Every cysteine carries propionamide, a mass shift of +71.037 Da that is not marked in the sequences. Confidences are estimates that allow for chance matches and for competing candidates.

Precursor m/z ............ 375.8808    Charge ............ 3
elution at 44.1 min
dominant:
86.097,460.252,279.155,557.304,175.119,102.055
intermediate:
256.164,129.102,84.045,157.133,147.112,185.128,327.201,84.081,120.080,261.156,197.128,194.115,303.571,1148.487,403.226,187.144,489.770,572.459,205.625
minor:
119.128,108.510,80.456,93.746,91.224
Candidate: LAAIAEPGVER
Probability: 99%
Mods: none; Elemental formula: C49H84N14O16; Calculated monoisotopic mass: 1124.6190 Da; Mass error: +1.4 ppm; Backbone bonds with an ion: 6 of 10; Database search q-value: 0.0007; Order taken from the database: L1-A2, I4-E6, V9-E10
Assigned peaks:
84.045,Imm-E-H2O
86.097,Imm-L/I
102.055,Imm-E
157.133,a2
175.119,y1
185.128,b2
256.164,b3
279.155,y5++
327.201,internal AAIA
403.226,y3
460.252,y4
557.304,y5

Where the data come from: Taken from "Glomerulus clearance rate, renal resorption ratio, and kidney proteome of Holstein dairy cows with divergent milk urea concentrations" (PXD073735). Derived from Bos taurus. Conditions of this sample: strain: German Holstein; material: kidney cortex and medulla; medium: total mixed ration, 15% crude protein. Proteins were cut into peptides with trypsin. Which instrument? Q Exactive HF.